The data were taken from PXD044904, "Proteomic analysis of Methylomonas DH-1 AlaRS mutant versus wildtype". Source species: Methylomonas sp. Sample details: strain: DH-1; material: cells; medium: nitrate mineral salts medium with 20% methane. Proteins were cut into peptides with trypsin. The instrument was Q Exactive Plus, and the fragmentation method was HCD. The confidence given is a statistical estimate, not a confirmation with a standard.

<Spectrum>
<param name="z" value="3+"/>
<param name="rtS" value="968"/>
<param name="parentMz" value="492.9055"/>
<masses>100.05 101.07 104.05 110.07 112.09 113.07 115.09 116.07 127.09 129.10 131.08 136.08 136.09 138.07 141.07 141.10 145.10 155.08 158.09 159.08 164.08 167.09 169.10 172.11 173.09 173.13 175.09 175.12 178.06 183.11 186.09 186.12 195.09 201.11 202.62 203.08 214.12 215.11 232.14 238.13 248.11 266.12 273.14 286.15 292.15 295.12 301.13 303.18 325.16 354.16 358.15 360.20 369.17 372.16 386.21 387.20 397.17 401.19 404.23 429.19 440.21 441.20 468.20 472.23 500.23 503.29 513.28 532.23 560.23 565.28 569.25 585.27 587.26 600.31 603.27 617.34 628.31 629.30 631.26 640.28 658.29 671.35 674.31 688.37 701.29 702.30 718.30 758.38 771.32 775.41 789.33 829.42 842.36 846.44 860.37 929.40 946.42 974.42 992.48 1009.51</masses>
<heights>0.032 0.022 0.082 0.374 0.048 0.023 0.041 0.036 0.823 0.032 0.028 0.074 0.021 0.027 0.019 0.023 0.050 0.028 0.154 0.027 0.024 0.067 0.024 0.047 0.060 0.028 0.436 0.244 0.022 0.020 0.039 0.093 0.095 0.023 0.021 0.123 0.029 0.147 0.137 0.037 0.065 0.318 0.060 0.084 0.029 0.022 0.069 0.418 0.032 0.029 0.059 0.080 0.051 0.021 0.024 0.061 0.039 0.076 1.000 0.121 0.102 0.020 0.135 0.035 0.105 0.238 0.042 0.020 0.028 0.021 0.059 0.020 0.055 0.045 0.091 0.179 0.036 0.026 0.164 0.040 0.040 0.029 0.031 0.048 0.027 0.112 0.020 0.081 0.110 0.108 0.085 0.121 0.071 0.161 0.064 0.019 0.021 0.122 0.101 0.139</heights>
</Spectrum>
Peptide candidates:
1) AMAGHYASANVTAGR (99%)
Modifications: none; Monoisotopic mass: 1475.6939 Da; Share of listed intensity explained: 76%; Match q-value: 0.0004; Precursor neutral mass: 1475.695 Da
Interpreted peaks: 404.23 (y4) | 175.09 (a2) | 303.18 (y3) | 110.07 (immonium H) | 266.12 (internal-AGH) | 175.12 (y1) | 503.29 (y5) | 617.34 (y6) | 631.26 (b6) | 846.44 (y9) | 158.09 (y1-17) | 215.11 (y2-17) | 1009.51 (y10) | 232.14 (y2) | 468.20 (b5) | 203.08 (b2) | 974.42 (b10) | 829.42 (y9-17) | 429.19 (internal-AGHY) | 702.30 (b7) | 771.32 (b8-18) | 775.41 (y8) | 440.21 (a5) | 992.48 (y10-17) | 195.09 (internal-GH) | 186.12 (internal-NV-28) | 603.27 (a6) | 789.33 (b8) | 286.15 (y3-17) | 104.05 (immonium M) | 758.38 (y8-17) | 136.08 (immonium Y) | 842.36 (b9-18) | 301.13 (internal-HY) | 167.09 (internal-GH-28) | 860.37 (b9) | 387.20 (y4-17) | 173.09 (internal-TA) | 273.14 (internal-HY-28) | 358.15 (internal-GHY) | 145.10 (internal-TA-28) | 112.09 (immonium R-17) | 688.37 (y7) | 600.31 (y6-17) | 186.09 (internal-AN) | 397.17 (internal-MAGH) | 674.31 (a7) | 671.35 (y7-17) | 214.12 (internal-NV) | 131.08 (internal-AS-28) | 155.08 (internal-TA-18) | 159.08 (internal-AS) | 629.30 (y13-17^2+) | 386.21 (y4-18) | 202.62 (y4^2+) | 565.28 (y11-17^2+) | 372.16 (internal-HYA) | 946.42 (a10) | 141.07 (internal-AS-18)